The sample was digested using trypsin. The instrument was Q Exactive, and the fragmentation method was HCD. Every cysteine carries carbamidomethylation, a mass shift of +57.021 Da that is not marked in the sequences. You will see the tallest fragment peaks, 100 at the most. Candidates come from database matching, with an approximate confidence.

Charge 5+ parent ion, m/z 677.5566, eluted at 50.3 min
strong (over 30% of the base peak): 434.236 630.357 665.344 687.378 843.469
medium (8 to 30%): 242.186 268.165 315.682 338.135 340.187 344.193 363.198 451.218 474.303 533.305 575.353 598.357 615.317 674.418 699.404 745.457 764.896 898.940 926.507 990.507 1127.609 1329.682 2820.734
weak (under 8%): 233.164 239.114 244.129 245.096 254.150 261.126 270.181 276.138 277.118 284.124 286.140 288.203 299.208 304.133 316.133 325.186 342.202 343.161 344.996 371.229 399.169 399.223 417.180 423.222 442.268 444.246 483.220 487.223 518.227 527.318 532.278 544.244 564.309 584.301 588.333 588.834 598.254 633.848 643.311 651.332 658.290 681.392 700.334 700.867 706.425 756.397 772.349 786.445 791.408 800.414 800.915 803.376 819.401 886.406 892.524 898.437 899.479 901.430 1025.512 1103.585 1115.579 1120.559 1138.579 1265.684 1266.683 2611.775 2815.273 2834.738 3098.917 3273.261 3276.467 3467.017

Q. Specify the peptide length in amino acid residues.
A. The peptide is 34 residues long.

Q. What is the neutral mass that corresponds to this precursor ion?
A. The calculation (m/z − 1.00728) × 5 returns 3382.747 Da.

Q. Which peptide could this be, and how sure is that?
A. AKELGVTPM[Oxidation]ATWVAGALGGVEPEIM[Oxidation]GVGPVASTR (confident, 99%)

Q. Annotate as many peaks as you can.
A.
int(PM[Oxidation])	245.096
int(VGP)	254.150
int(IM[Oxidation])	261.126
int(PVA)	268.165
int(LGV)	270.181
int(GVE)	286.140
int(M[Oxidation]GV)	304.133
y6++	315.682
int(PM[Oxidation]A)	316.133
int(GPVA)	325.186
int(PEI)	340.187
int(GGVE)	343.161
y7++	344.193
y3	363.198
int(KEL)	371.229
int(ELGV)	399.223
int(TPM[Oxidation]A)	417.180
y4	434.236
b4	442.268
int(PEIM[Oxidation])	487.223
y5	533.305
int(PEIM[Oxidation]G)	544.244
b6	598.357
y6	630.357
int(PEIM[Oxidation]GV)	643.311
b12++	651.332
y13++	665.344
b7-H2O	681.392
y7	687.378
b7	699.404
b13++	700.867
b15++	764.896
y8	786.445
b16-H2O++	791.408
b16++	800.414
y9	843.469
y10-CH4SO	926.507
y10	990.507
y11	1103.585
b11	1115.579
y13-CH4SO	1265.684
y13-CH4SO isotope	1266.683
y13	1329.682

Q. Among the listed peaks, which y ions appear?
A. y3, y4, y5, y6, y7, y8, y9, y10, y11 and y13.

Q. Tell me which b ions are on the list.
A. b4, b6, b7, b11, b12, b13, b15 and b16.

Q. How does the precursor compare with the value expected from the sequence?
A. The deviation from the calculated m/z of 677.5526 is +5.9 ppm.